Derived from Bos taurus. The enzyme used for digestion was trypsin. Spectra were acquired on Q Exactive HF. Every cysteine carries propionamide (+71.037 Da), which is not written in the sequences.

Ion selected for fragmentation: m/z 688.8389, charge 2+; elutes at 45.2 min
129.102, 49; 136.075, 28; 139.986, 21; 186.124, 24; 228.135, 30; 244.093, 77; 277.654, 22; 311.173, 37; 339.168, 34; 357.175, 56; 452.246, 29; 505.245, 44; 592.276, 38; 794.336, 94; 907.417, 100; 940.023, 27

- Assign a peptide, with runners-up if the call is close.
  {"ENLLLSDSPSCK": "99%"}

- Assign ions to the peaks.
  907.417 is y8; 794.336 is y7; 244.093 is b2; 357.175 is b3; 129.102 is y1-18; 505.245 is y4; 592.276 is y5; 339.168 is b3-18; 228.135 is int(NL); 452.246 is b4-18

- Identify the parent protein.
  Rho-associated protein kinase 2 (ROCK2, Q28021), residues 418 to 429.